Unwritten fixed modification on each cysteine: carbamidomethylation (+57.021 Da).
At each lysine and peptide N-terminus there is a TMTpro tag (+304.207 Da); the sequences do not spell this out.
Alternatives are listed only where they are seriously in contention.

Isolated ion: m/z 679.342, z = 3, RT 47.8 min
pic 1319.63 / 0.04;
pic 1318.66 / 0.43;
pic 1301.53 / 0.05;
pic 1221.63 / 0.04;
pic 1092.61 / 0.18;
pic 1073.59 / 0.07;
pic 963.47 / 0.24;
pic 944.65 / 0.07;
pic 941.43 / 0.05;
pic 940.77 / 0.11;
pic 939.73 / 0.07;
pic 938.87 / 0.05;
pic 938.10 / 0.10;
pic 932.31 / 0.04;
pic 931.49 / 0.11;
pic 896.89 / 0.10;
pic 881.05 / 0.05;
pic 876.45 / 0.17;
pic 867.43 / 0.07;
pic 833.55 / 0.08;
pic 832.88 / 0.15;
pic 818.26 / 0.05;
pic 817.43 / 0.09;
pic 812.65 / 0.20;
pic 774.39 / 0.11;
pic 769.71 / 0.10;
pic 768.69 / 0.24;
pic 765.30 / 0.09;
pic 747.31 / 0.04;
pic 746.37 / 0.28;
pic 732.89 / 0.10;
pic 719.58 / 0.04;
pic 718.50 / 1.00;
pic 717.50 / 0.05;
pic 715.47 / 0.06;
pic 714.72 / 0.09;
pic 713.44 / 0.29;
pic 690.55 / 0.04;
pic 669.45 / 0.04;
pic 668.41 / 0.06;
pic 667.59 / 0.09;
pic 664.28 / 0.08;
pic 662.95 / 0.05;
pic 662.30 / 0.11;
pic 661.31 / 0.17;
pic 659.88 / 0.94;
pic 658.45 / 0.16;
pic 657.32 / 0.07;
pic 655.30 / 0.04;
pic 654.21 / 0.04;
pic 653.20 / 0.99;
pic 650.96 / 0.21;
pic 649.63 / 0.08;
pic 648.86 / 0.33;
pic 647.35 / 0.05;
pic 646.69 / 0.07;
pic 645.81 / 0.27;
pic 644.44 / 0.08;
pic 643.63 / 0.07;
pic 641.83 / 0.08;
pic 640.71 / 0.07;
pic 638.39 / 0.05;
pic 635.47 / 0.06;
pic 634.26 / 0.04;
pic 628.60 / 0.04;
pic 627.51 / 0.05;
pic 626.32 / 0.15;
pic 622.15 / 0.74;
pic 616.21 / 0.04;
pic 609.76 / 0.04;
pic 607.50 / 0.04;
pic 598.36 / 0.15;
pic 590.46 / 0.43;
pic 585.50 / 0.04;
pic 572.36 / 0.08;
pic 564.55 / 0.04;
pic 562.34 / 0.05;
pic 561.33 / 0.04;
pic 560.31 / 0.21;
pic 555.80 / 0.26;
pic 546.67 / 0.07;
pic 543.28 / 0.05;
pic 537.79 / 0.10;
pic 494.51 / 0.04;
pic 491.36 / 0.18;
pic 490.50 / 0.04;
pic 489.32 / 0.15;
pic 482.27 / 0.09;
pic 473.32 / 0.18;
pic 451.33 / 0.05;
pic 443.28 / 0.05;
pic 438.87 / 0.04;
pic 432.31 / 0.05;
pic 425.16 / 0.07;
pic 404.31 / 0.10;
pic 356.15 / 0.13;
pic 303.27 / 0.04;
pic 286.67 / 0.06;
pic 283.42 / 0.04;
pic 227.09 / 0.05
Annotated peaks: 718.50 is b(4), 653.20 is b(9)-H2O++, 659.88 is y(10)++, 590.46 is b(3), 1318.66 is y(10), 713.44 is y(5), 963.47 is y(7), 650.96 is y(10)-H2O++, 473.32 is b(2)-H2O or y(7)-H2O++, 1092.61 is y(8), 491.36 is b(2), 876.45 is y(6), 489.32 is y(3), 626.32 is y(4), 931.49 is b(13)++, 774.39 is b(11)++, 404.31 is b(1), 537.79 is y(8)-H2O++ or b(7)++, 482.27 is y(7)++, 867.43 is b(12)++, 944.65 is b(6), 1073.59 is b(7), 627.51 is y(4) isotope, 719.58 is b(4) isotope, 1221.63 is y(9), 303.27 is y(2), 490.50 is y(3) isotope, 1319.63 is y(10) isotope
Sequences that fit:
1. VSVQPEESYSHWQR, very strong
Modified residues: only the fixed ones
Elemental formula: C84[13C]7H135N23[15N]2O28
Share of listed intensity explained: 49%
Protein: Sulfite oxidase, mitochondrial (SUOX, P51687)
Neutral mass: 2035.004 Da
Order not shown by the fragments: none

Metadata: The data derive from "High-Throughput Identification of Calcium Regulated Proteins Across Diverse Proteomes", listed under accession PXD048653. The sample is from Homo sapiens. Proteome integral solubility alteration (PISA) thermal stability assays were used to find proteins whose thermostability changes with calcium, across human cell lysate, yeast lysate and mouse mitochondria. In these runs, HEK293T lysates treated with EGTA, calcium, magnesium or calcium plus magnesium were heated over a 42-62 °C gradient, and the soluble fractions were TMTpro-multiplexed and fractionated. The sample: strain: HEK293T; material: cell lysate, soluble fraction after heating; treatment: thermal gradient 42-62 °C (PISA); fraction: 2. Cleavage enzyme: trypsin. The mass spectrometer used was Orbitrap Eclipse, with CID as the fragmentation method. Fragment masses are of low resolution, good to about 0.5 m/z.